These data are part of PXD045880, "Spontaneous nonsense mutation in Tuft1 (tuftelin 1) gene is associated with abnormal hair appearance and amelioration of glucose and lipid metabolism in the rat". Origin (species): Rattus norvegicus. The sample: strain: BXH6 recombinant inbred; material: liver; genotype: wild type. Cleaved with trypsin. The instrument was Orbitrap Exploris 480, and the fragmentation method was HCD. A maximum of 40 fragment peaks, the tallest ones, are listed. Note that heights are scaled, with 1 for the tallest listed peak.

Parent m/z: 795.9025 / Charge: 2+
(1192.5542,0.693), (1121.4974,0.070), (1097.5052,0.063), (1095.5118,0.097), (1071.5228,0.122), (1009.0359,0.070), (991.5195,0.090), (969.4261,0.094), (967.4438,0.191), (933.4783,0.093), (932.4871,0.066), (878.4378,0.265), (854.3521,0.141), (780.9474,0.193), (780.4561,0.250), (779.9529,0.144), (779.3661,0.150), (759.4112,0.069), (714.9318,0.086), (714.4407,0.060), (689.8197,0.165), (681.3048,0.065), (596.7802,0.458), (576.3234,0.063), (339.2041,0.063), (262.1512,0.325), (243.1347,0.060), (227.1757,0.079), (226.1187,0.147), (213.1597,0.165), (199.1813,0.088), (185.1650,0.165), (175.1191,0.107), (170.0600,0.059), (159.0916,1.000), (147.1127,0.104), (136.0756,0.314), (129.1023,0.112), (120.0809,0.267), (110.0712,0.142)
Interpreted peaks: y1 = 147.1127, y5 = 576.3234, y7 = 854.3521, y8 = 967.4438, y10 = 1192.5542, y10++ = 596.7802, y11++ = 689.8197, b2 = 213.1597, y1-H2O = 129.1023, y11-NH3++ = 681.3048, a2 = 185.1650, internal PQ = 226.1187, internal PQL = 339.2041, immonium W = 159.0916
What it could be: {"VLWPQLC(+45.99)EALNMK": "confident"}
Modifications: methylthio (MMTS) blocking on C7
Chemical formula: C71H115N17O18S3
Precursor error: +8.6 ppm
Explained intensity: 51%
Bonds covered: 6 of 12
Order taken from the database: V1-L2, P4-Q5, C7-E8, A9-M12